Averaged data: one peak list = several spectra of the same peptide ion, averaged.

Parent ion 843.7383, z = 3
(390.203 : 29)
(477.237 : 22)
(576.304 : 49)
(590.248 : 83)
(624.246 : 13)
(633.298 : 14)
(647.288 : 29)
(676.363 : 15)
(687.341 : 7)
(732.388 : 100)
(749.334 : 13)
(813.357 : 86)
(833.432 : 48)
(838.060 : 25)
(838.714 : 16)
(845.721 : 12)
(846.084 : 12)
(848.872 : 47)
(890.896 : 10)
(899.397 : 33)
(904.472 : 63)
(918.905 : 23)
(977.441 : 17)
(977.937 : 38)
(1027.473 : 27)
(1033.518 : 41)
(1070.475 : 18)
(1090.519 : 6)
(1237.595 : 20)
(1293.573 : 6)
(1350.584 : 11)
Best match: HDHFSPVTEELGFEATGVVSNTR 90%
Modifications: none
Explained intensity: 81%
Bond coverage: 10 of 22
Stretches of unproven order: H1-S5, P6-E10, G12-F13, G17-V18, N21-R23
Matched peaks: y3+ (390.203) | y4+ (477.237) | y5+ (576.304) | b10++ (590.248) | b5+ (624.246) | y7+ (732.388) | b14++ (813.357) | y8+ (833.432) | prec-NH3+++ (838.060) | b15++ (848.872) | b16++ (899.397) | y9+ (904.472) | b17-H2O++ (918.905) | b18++ (977.441) | b18++ 13C (977.937) | y10+ (1033.518) | b20++ (1070.475) | y12+ (1237.595)

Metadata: Sample origin: Zea mays. Note that fragmentation was by CID.